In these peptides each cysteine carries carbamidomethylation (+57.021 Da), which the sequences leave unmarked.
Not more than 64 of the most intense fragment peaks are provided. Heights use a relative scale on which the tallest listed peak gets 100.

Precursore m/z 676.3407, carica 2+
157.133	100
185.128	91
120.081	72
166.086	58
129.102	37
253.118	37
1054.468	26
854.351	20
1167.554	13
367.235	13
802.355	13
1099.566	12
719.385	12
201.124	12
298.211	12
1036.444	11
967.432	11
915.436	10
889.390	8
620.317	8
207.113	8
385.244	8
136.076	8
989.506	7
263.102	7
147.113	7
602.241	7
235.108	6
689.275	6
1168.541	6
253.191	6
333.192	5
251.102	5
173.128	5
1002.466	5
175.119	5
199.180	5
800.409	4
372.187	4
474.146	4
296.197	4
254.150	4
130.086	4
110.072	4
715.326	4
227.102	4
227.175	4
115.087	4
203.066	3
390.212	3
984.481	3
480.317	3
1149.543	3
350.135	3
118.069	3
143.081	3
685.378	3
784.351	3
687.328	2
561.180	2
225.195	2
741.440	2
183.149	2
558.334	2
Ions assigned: 166.086 [y1 +F], 253.118 [y2 +S], 854.351 [y8], 967.432 [y9 +L], 1054.468 [y10 +S], 1167.554 [y11 +L], 185.128 [b2 +AL], 298.211 [b3 +L], 385.244 [b4 +S], 1099.566 [b11], 235.108 [y2-H2O], 350.135 [y3-H2O], 1149.543 [y11-H2O], 367.235 [b4-H2O], 480.317 [b5-H2O], 157.133 [a2], 173.128 [internal LS-CO], 199.180 [internal LL-CO], 201.124 [internal LS], 203.066 [internal DS], 227.175 [internal LL], 372.187 [internal KDGA], 120.081 [imm F]
Likeliest peptide: ALLSLKDGADDSF
Confidence in the match: 99%
Could also be: -
Mods: none
Precursor error: +0.1 ppm
Share of listed intensity explained: 68%
Bond coverage: 6 of 12
Protein: Carbonic anhydrase (LOC100834303, A0A0Q3GCH7)
Position in protein: 185-197
Taxon: Brachypodium distachyon
Measured neutral mass: 1350.667 Da
Termini: one end was not made by the enzyme
Order taken from the database: A1-L2, K6-D11

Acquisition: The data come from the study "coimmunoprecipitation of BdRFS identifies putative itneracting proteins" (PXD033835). The sample was taken from Brachypodium distachyon. The study looks for proteins that interact with the Brachypodium distachyon Regulator of Stress and Flowering protein (BdRFS) in healthy leaf tissue. An N-terminally His-SUMO-tagged BdRFS, truncated by its first 45 residues to make it soluble, was used as bait for co-immunoprecipitation, and the eluted proteins were identified by LC-MS/MS. The proteins had been digested by trypsin. Note that the instrument was Q Exactive HF. Peaks come from MaxQuant's processed lists, in which most multiply charged fragments are given as 1+.